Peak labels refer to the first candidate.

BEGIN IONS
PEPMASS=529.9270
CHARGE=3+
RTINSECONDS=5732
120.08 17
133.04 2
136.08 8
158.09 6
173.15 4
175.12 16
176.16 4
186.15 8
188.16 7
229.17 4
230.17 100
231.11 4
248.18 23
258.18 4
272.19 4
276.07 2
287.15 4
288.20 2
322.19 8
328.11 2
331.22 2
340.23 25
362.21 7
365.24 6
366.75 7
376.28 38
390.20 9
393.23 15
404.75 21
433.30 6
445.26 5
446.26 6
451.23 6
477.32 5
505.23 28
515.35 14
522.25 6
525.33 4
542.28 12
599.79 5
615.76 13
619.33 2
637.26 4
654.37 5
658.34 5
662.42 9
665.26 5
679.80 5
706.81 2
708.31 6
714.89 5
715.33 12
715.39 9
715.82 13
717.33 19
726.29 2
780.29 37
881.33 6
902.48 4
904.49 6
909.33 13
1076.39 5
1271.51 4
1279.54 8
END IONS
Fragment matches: 376.28 is y1, 340.23 is y3^2, 404.75 is y4^2, 542.28 is y6^2, 599.79 is y7^2, 390.20 is b1, 505.23 is b2, 665.26 is b3, 780.29 is b4, 909.33 is b5, 515.35 is y2-NH3, 258.18 is y2-NH3^2, 662.42 is y3-NH3, 362.21 is a1, 637.26 is a3, 881.33 is a5, 120.08 is imm(F), 133.04 is imm(C(cam)), 230.17 is whole tag
Sequence: [TMT6plex]-C[Carbamidomethyl]DC[Carbamidomethyl]DEFRK[TMT6plex]
How sure: 0.99
Could also be: none
Molecular formula: C60[13C]8H108N16[15N]2O21S2
Calculated monoisotopic mass: 1586.7587 Da
Precursor error: +0.3 ppm
Bonds covered: 6 of 7
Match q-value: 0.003
Measured neutral mass: 1586.759 Da
Termini: one end was not made by the enzyme
Order not fixed by the main ion series: F6-R7

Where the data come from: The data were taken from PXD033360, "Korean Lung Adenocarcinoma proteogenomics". In terms of species, the sample is from Homo sapiens. Digestion: trypsin. MS instrument: Q Exactive | fragmentation: HCD.